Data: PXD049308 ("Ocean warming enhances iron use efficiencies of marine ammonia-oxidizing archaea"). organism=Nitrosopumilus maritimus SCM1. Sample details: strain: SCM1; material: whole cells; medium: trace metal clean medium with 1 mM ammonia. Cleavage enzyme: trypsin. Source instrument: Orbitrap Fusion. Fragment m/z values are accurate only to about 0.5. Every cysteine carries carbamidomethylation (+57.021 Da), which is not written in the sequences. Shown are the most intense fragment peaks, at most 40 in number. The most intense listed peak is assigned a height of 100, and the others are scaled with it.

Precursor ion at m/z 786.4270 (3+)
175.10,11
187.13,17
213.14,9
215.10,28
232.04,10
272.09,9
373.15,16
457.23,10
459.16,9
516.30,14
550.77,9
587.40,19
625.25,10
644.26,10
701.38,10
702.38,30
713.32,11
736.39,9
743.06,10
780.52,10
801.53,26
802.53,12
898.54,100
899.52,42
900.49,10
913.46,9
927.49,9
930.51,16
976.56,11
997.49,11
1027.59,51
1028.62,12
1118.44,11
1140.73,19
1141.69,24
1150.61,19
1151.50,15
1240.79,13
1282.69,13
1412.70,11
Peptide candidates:
#1 ACMGALLTAGTAVLEPTLAIEVR, probability 0.90
Mods: only the fixed ones
Formula: C102H177N27O32S2
Theoretical neutral mass: 2356.2494 Da
Backbone bonds with an ion: 9 of 22
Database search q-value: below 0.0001
Species: Nitrosopumilus maritimus
Measured neutral mass: 2356.259 Da
Stretches of unproven order: A1-C2, M3-A12, T17-L18, I20-V22
Peak labels: y8 (898.54) | y9 (1027.59) | y8 M+1 (899.52) | y7 (801.53) | y5 (587.40) | y10 (1140.73) | y4 (516.30) | y7 M+1 (802.53) | y9 M+1 (1028.62) | b12 (1118.44) | y1 (175.10) | precursor-18(3+) (780.52) | b2 (232.04) | b12-18(2+) (550.77)